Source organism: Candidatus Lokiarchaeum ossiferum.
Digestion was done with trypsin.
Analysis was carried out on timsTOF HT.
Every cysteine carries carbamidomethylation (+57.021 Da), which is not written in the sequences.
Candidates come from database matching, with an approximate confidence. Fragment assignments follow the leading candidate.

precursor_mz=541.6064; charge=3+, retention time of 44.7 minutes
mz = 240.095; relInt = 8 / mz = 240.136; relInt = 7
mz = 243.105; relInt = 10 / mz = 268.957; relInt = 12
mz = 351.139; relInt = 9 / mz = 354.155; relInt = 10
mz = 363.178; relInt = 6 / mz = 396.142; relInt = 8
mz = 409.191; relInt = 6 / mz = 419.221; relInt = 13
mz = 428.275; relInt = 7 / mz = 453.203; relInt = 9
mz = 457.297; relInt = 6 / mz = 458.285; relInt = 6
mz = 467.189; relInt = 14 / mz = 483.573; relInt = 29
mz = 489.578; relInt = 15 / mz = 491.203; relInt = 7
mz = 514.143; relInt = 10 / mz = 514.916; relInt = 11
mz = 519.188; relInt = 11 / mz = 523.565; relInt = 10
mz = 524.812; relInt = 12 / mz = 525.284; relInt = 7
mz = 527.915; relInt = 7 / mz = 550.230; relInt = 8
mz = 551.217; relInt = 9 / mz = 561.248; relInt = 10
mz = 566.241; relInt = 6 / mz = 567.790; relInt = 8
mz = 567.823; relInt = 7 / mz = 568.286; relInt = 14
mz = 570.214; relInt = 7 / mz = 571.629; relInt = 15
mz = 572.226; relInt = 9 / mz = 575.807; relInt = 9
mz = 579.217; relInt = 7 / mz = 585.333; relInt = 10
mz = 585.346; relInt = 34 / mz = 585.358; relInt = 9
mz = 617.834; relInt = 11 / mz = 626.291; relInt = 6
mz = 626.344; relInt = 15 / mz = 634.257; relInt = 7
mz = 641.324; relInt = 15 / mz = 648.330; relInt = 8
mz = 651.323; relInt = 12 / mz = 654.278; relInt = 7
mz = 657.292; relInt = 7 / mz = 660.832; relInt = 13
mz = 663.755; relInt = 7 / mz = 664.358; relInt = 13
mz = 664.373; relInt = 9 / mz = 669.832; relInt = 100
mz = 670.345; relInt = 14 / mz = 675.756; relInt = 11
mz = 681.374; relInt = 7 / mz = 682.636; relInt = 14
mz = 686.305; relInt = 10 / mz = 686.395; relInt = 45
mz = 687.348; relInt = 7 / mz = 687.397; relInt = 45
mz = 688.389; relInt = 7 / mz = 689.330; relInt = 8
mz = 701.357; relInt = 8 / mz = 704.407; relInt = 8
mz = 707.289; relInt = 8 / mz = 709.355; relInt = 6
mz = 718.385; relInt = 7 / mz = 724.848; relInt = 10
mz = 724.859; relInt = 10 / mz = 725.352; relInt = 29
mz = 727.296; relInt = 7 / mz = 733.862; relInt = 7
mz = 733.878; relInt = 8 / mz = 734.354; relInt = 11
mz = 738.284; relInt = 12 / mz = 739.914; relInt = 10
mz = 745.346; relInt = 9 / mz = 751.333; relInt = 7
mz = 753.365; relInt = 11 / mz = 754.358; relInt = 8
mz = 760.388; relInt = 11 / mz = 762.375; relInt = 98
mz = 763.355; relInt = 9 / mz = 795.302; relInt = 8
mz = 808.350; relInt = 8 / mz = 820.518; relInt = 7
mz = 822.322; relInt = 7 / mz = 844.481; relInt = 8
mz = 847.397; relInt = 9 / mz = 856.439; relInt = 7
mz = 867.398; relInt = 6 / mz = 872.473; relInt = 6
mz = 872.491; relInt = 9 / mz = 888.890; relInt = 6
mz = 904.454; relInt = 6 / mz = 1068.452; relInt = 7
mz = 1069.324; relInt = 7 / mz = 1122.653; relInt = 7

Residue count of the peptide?
Residues: 14.

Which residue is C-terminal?
Lysine, i.e. K.

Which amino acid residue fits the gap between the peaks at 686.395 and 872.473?
A difference of 186.078 is observed; it matches tryptophan (W), residue mass 186.079.

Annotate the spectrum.
- y5, 585.346
- y6 +T, 686.395
- y7 +W, 872.473
- y9^2 +FD, 567.790
- y10^2 +F, 641.324
- y11^2 +G, 669.832
- y12^2 +Q, 733.862
- y12^3, 489.578
- y13^2 +G, 762.375
- b7, 751.333
- y11-18^2, 660.832
- y12-18^2, 724.859
- y12-17^2, 725.352
- y13-18^2, 753.365
- internal GFFD, 467.189
- internal FDWT, 550.230

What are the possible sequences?
1. VGQGFFDWTQGRPK (prob. 99%)